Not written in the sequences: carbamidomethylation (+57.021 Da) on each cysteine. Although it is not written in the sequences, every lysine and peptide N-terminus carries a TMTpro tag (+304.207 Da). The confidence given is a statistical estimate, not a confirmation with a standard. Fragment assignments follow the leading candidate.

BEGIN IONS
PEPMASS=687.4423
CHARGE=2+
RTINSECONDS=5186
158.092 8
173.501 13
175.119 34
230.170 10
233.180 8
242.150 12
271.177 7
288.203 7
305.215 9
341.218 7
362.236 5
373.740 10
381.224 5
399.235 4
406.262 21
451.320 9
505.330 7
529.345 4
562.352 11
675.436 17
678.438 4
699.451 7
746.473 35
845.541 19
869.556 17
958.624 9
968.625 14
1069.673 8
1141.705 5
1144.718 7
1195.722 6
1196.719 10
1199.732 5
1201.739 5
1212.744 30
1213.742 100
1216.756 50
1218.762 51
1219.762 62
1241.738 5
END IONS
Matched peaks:
746.473: b5
175.119: y1
406.262: b1
845.541: b6
869.556: y8
675.436: b4
968.625: y9
242.150: GLA internal
562.352: b3
305.215: intact tag
958.624: b7
158.092: y1-17
341.218: VLQ internal
271.177: y2-17
699.451: y6
505.330: b2
288.203: y2
678.438: precursor-18(2+)
399.235: y3-17
529.345: y4
Shortlist:
* TVGLAVLQLR - 0.99
Calculated mass: 1372.8727 Da; Precursor error: -1.9 ppm; Explained intensity: 38%; Bonds covered: 9 of 9; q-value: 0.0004; Taxon: Rattus norvegicus; Neutral mass: 1372.870 Da; Stretches of unproven order: none

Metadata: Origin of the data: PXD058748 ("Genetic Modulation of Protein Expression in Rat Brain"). Taxon: Rattus norvegicus. The sample: material: whole brain. Proteolysis: trypsin. Instrument used: Orbitrap Fusion. Fragmentation used: HCD.